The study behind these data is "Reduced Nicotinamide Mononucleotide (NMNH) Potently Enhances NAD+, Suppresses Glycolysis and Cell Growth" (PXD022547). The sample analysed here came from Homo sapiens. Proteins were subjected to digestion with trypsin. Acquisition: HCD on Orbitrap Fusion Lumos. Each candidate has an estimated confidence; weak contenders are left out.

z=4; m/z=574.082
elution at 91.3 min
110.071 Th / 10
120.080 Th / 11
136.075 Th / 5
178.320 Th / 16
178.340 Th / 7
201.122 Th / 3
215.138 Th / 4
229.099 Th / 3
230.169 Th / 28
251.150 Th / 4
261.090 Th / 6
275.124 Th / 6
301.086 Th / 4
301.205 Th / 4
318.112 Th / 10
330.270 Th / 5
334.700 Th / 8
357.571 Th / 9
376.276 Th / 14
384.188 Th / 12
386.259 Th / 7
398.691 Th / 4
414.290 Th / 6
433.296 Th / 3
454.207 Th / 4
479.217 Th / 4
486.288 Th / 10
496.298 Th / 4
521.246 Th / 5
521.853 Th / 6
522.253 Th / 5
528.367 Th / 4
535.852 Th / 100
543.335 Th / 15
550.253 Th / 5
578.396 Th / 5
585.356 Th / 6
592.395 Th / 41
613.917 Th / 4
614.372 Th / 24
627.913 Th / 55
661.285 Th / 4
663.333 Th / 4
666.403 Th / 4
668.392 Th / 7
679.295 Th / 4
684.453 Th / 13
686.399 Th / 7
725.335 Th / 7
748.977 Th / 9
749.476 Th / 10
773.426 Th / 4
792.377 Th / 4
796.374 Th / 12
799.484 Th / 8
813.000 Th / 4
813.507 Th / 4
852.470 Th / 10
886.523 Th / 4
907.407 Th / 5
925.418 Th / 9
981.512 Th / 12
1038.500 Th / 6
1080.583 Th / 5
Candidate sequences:
1) (+229.16)-AANVTLLTSLVEGEAVHLAR [highly likely, 90%]
PTMs: a TMT 6/10/11-plex tag on the N-terminus; Chemical formula: C98[13C]4H174N27[15N]O31; Explained intensity: 18%; Bonds covered: 10 of 19; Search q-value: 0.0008; Neutral mass: 2292.299 Da
Annotation:
110.071 Th / 10 "imm. H"
120.080 Th / 11 "unassigned"
136.075 Th / 5 "unassigned"
178.320 Th / 16 "unassigned"
178.340 Th / 7 "unassigned"
201.122 Th / 3 "unassigned"
215.138 Th / 4 "unassigned"
229.099 Th / 3 "unassigned"
230.169 Th / 28 "cleaved tag"
251.150 Th / 4 "unassigned"
261.090 Th / 6 "unassigned"
275.124 Th / 6 "unassigned"
301.086 Th / 4 "unassigned"
301.205 Th / 4 "b1"
318.112 Th / 10 "unassigned"
330.270 Th / 5 "unassigned"
334.700 Th / 8 "unassigned"
357.571 Th / 9 "unassigned"
376.276 Th / 14 "unassigned"
384.188 Th / 12 "unassigned"
386.259 Th / 7 "unassigned"
398.691 Th / 4 "unassigned"
414.290 Th / 6 "unassigned"
433.296 Th / 3 "unassigned"
454.207 Th / 4 "unassigned"
479.217 Th / 4 "unassigned"
486.288 Th / 10 "b3"
496.298 Th / 4 "y4"
521.246 Th / 5 "unassigned"
521.853 Th / 6 "unassigned"
522.253 Th / 5 "unassigned"
528.367 Th / 4 "unassigned"
535.852 Th / 100 "unassigned"
543.335 Th / 15 "unassigned"
550.253 Th / 5 "unassigned"
578.396 Th / 5 "unassigned"
585.356 Th / 6 "b4"
592.395 Th / 41 "unassigned"
613.917 Th / 4 "unassigned"
614.372 Th / 24 "unassigned"
627.913 Th / 55 "unassigned"
661.285 Th / 4 "unassigned"
663.333 Th / 4 "unassigned"
666.403 Th / 4 "y6"
668.392 Th / 7 "b5-H2O"
679.295 Th / 4 "unassigned"
684.453 Th / 13 "unassigned"
686.399 Th / 7 "b5"
725.335 Th / 7 "unassigned"
748.977 Th / 9 "unassigned"
749.476 Th / 10 "unassigned"
773.426 Th / 4 "unassigned"
792.377 Th / 4 "unassigned"
796.374 Th / 12 "unassigned"
799.484 Th / 8 "b6"
813.000 Th / 4 "unassigned"
813.507 Th / 4 "unassigned"
852.470 Th / 10 "y8"
886.523 Th / 4 "unassigned"
907.407 Th / 5 "unassigned"
925.418 Th / 9 "unassigned"
981.512 Th / 12 "y9"
1038.500 Th / 6 "unassigned"
1080.583 Th / 5 "y10"